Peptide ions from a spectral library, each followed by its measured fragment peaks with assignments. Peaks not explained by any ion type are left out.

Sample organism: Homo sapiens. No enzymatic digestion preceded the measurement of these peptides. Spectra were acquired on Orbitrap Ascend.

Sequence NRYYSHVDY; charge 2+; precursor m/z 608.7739
[
110.071 13 <imm H>
136.076 17 <imm Y>
182.081 5 <y1>
402.184 8 <b6-H2O++>
684.310 16 <b5>
793.375 5 <a6>
821.373 100 <b6>
920.438 24 <b7>
1035.465 61 <b8>
1216.541 52 <precursor>
]
Confidence: 99%

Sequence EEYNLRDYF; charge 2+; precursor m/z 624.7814
[
120.081 40 <imm F>
136.076 88 <imm Y>
166.086 29 <y1>
231.098 24 <a2>
241.082 19 <b2-H2O>
259.093 18 <b2>
278.113 15 <int(YN)>
329.151 4 <y2>
518.188 6 <b4-H2O>
600.277 43 <y4>
631.274 5 <b5-H2O>
713.362 36 <y5>
787.371 11 <b6-H2O>
810.378 8 <y6-NH3>
827.405 72 <y6>
902.401 64 <b7-H2O>
920.411 19 <b7>
973.442 6 <y7-NH3>
990.469 100 <y7>
1055.480 5 <a8>
1065.467 41 <b8-H2O>
1083.474 13 <b8>
1119.512 4 <y8>
]
Confidence: 99%